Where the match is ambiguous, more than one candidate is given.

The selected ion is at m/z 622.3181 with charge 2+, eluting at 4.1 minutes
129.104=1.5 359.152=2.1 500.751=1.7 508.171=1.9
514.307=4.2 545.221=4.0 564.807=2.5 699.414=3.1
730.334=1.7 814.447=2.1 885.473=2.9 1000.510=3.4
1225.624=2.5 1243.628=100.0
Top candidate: DKDADGKPLER
Est. probability: 0.99
Monoisotopic mass: 1242.6204 Da
Precursor mass error: +1.0 ppm
Intensity explained: 96%
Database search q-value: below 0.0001
Interpreted peaks:
359.152 b3
500.751 y9^2+
514.307 y4
545.221 b5
564.807 y10^2+
699.414 y6
730.334 b7
814.447 y7
885.473 y8
1000.510 y9
1243.628 parent

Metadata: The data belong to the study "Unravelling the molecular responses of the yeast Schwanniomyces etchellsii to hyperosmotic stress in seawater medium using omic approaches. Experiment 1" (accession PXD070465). The sample: organism: Schwanniomyces etchellsii; strain: CECT 11406; material: yeast cells. Digestion of the proteins employed trypsin. Data were collected on TripleTOF 6600+.